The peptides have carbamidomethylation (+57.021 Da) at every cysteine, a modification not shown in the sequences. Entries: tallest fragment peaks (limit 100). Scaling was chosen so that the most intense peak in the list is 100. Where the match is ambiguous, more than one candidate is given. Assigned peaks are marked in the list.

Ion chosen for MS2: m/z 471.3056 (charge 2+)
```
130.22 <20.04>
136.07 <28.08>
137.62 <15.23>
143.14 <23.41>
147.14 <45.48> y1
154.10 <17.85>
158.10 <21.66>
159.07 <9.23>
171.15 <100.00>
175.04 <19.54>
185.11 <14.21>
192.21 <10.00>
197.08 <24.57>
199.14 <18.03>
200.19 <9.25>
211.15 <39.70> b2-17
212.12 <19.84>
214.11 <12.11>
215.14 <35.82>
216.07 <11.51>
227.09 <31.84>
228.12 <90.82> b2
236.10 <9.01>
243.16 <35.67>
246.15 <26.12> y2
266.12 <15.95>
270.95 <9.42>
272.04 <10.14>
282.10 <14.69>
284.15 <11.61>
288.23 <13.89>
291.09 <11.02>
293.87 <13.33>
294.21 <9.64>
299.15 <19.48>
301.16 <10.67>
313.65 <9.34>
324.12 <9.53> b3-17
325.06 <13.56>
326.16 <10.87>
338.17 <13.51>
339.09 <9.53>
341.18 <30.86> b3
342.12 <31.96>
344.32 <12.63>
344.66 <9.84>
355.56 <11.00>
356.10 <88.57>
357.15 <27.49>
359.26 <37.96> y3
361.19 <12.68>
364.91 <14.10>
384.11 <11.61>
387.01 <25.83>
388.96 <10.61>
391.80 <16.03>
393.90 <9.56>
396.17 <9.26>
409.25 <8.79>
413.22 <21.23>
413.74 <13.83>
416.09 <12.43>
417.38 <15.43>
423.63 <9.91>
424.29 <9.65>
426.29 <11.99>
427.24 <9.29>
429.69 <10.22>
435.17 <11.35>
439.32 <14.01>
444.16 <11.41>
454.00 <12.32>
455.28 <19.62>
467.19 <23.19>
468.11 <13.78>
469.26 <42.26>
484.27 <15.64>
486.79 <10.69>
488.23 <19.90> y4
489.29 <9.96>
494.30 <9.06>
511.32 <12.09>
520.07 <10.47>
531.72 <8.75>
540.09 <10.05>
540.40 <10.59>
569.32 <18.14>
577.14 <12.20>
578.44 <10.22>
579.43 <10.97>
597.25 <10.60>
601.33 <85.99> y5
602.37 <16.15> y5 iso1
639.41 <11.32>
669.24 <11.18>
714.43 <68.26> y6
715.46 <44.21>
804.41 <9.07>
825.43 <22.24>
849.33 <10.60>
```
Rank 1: VQILELVK [confident, 99%]
Modified residues: none | Intensity explained: 24% | Bond coverage: 6 of 7 | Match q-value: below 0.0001 | Source protein: DegT/DnrJ/EryC1/StrS aminotransferase (Tery_2261, Q112T5) | Location: 8-15 | Species: Trichodesmium erythraeum | Order not fixed by the main ion series: V1-Q2

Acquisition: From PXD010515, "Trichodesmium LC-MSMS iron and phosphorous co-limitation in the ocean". The sample under study is from Trichodesmium erythraeum IMS101. Recorded for this sample: strain: IMS101. Protein digestion was performed with trypsin. MS used: Orbitrap Fusion. MS2 resolution: low (0.5 m/z tolerance).